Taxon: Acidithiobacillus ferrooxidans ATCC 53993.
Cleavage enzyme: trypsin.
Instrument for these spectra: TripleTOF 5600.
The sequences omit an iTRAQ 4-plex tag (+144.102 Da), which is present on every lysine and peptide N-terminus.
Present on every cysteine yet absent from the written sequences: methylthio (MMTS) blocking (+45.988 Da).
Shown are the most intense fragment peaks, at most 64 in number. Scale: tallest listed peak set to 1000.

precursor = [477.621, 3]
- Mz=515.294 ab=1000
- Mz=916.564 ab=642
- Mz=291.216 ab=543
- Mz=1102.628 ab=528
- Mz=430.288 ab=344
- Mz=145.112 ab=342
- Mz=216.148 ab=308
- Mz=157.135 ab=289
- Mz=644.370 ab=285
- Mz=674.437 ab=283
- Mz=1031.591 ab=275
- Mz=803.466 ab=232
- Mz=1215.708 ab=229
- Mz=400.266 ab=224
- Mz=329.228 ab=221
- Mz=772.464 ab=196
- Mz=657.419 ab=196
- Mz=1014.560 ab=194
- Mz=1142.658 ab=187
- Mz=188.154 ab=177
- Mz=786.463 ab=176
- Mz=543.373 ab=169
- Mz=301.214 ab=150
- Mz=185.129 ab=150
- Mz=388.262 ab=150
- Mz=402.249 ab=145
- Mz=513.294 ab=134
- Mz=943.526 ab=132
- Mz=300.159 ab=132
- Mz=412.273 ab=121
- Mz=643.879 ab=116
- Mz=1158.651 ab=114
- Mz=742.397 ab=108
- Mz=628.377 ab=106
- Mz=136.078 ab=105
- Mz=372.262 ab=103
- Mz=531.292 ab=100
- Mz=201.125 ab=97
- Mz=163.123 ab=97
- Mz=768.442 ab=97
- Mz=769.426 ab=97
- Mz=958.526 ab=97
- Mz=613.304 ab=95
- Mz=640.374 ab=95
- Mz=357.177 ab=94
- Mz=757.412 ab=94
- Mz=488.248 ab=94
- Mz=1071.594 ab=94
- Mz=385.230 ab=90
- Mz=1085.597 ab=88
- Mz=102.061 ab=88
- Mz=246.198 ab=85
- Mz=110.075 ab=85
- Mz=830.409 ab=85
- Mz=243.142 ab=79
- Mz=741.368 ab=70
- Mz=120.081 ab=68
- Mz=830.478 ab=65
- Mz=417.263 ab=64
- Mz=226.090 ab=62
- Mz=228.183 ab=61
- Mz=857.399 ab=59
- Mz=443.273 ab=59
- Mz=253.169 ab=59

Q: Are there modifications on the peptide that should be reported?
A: Nope.

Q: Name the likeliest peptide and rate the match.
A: ALADIENLRK
Confidence in the match: high, 99%

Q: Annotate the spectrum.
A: 515.29 [b4]; 916.56 [y6]; 291.22 [y1]; 1102.63 [y8]; 430.29 [y2-NH3]; 216.15 [b1]; 157.14 [LA-CO internal]; 674.44 [y4]; 1031.59 [y7]; 803.47 [y5]; 1215.71 [y9]; 400.27 [b3]; 329.23 [b2]; 657.42 [y4-NH3]; 1014.56 [y7-NH3]; 188.15 [a1]; 786.46 [y5-NH3]; 543.37 [y3-NH3]; 185.13 [LA internal]; 402.25 [y5^2]; 628.38 [b5]; 357.18 [IEN internal]; 757.41 [b6]; 1085.60 [y8-NH3]

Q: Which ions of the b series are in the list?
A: b1, b2, b3, b4, b5 and b6.

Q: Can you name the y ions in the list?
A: y1, y4, y5, y6, y7, y8 and y9.

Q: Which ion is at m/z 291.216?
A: That peak, m/z 291.216, is y1: the last residue (K), charge 1+.